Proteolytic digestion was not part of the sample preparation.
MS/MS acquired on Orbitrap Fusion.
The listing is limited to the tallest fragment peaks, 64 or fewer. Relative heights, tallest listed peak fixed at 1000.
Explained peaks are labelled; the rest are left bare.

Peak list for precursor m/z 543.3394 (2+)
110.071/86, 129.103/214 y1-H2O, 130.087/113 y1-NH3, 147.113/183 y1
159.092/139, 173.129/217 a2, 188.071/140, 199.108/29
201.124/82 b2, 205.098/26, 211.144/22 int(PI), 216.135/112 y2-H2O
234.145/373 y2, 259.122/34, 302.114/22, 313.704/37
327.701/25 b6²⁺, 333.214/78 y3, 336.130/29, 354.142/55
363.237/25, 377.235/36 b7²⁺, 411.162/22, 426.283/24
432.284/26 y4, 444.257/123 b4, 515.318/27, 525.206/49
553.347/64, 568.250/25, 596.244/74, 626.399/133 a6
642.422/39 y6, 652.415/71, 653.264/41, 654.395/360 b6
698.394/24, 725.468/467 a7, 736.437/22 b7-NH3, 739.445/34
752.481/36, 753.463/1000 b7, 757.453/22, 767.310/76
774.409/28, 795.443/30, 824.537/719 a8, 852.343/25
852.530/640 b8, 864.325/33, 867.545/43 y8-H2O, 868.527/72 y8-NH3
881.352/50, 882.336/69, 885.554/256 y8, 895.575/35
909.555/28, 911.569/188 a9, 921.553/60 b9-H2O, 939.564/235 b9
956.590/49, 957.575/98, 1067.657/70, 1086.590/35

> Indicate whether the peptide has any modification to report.
None.

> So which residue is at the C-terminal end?
Lysine, symbol K.

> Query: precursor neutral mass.
(m/z − 1.00728) × 2 = 1084.664 Da.

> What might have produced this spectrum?
TVSRPIVVSK
Chance of being right: 99%

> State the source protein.
Zinc finger protein 512B (ZNF512B, Q96KM6), residues 295 to 304.

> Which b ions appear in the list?
b2, b4, b6, b7, b8 and b9.

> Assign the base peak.
m/z 753.463 is assigned as b7, that is, the first 7 residues (TVSRPIV), charge 1+.

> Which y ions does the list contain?
y1, y2, y3, y4, y6 and y8.